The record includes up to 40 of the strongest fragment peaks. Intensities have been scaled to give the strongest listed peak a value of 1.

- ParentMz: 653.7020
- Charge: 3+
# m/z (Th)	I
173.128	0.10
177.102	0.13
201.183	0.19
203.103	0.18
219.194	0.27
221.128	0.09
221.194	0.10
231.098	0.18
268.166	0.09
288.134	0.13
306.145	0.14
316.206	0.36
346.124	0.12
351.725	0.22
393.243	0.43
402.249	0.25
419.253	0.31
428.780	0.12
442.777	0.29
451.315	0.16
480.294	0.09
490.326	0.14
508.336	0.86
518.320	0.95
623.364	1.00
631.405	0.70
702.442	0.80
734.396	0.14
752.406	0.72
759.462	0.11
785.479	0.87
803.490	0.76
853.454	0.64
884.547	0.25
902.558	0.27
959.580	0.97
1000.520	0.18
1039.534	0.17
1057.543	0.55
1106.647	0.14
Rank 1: [iTRAQ8plex]-NVLATVGFTEDGK[iTRAQ8plex], 99%
Mods: an iTRAQ 8-plex tag on the N-terminus and an iTRAQ 8-plex tag on K13
Elemental formula: C73[13C]14H143N21[15N]2O27
Precursor error: -4.7 ppm
Matched intensity: 80%
Measured neutral mass: 1958.084 Da
Annotation: [(623.36, "y3"), (959.58, "b7"), (518.32, "b2"), (785.48, "b5-H2O"), (508.34, "y2"), (702.44, "b4"), (803.49, "b5"), (752.41, "y4"), (631.41, "b3"), (853.45, "y5"), (1057.54, "y7"), (419.25, "b1"), (902.56, "b6"), (884.55, "b6-H2O"), (1000.52, "y6"), (203.10, "internal TE-CO"), (231.10, "internal TE"), (1039.53, "y7-H2O"), (451.32, "y1"), (734.40, "y4-H2O"), (1106.65, "b8"), (306.15, "internal GFT"), (490.33, "a2"), (288.13, "internal GFT-H2O"), (346.12, "internal TED")]

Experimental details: The biological source of the sample is Phaeodactylum tricornutum. Conditions of this sample: material: cells; fraction: fraction 4. Spectra from LTQ Orbitrap Velos.